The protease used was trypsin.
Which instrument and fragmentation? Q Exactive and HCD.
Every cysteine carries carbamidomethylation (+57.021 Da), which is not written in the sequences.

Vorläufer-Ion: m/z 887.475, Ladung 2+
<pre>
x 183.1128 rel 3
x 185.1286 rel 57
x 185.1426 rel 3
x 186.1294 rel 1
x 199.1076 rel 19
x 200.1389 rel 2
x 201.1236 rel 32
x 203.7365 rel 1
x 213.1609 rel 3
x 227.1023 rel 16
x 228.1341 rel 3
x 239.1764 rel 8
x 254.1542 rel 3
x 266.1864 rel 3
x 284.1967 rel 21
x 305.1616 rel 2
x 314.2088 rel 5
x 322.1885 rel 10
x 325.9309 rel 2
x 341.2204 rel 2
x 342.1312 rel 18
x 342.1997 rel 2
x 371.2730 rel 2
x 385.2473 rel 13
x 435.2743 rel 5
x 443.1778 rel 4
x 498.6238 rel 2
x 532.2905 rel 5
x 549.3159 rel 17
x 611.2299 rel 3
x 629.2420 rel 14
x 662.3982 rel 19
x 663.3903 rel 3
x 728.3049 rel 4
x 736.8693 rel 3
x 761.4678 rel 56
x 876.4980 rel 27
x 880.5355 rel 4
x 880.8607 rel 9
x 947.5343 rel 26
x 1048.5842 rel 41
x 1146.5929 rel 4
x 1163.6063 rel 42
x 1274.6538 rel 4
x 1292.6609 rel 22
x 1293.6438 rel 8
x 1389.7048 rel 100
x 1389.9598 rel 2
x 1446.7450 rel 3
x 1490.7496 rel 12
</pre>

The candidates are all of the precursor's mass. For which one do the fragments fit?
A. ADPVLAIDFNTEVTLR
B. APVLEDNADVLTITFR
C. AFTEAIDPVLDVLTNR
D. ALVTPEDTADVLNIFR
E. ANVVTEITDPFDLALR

ALVTPEDTADVLNIFR, candidate D. Ion matches (b and y): 0 for A, 1 for B, 0 for C, 15 for D and 0 for E.

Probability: 99%
Ion assignments: {"VT-H2O internal": 183.1128, "b2": 185.1286, "TP internal": 199.1076, "LN-CO internal": 200.1389, "VT internal": 201.1236, "LV internal": 213.1609, "PE internal": 227.1023, "LN internal": 228.1341, "b3-H2O": 266.1864, "b3": 284.1967, "y2-NH3": 305.1616, "LVT internal": 314.2088, "y2": 322.1885, "LNI internal": 341.2204, "PED internal": 342.1312, "b4": 385.2473, "y3": 435.2743, "TPED internal": 443.1778, "y4-NH3": 532.2905, "y4": 549.3159, "PEDTAD internal": 629.2420, "y5": 662.3982, "y13-H2O++": 736.8693, "y6": 761.4678, "y7": 876.4980, "y8": 947.5343, "y9": 1048.5842, "y10-NH3": 1146.5929, "y10": 1163.6063, "y11-H2O": 1274.6538, "y11": 1292.6609, "y12": 1389.7048, "y13": 1490.7496}